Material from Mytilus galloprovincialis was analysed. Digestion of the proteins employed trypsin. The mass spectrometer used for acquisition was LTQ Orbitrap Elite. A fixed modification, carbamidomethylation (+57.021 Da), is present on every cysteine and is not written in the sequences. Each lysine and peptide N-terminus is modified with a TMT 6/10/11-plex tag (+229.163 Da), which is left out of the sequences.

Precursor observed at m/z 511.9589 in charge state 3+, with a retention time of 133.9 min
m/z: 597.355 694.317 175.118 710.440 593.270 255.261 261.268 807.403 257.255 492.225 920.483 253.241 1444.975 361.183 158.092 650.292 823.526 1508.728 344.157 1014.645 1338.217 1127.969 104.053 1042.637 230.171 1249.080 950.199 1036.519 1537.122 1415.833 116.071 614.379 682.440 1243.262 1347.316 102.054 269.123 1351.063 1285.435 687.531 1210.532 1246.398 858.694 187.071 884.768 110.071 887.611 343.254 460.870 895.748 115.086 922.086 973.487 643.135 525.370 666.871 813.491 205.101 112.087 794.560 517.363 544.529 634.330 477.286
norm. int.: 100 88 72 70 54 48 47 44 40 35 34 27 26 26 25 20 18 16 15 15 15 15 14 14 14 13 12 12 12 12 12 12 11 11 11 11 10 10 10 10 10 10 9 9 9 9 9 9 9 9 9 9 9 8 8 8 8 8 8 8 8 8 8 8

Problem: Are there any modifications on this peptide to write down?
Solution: No, there is none to report.

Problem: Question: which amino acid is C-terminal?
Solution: Arginine (R).

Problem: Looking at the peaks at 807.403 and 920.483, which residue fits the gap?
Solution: They sit 113.080 apart, and that matches leucine or isoleucine (L/I) (residue mass 113.084).

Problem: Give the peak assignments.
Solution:
ion	m/z
imm. E	102.054
imm. M	104.053
imm. R-NH3	112.087
y1-NH3	158.092
y1	175.118
int. GE	187.071
cleaved tag	230.171
b1	343.254
y3-NH3	344.157
y3	361.183
y4	492.225
y5	593.270
b3-NH3	597.355
b3	614.379
y6	694.317
b4-NH3	710.440
y7	807.403
b5-NH3	823.526
y8	920.483
a7	1014.645
b7	1042.637

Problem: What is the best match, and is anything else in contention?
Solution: LRDLLTTMGER
Est. probability: 0.99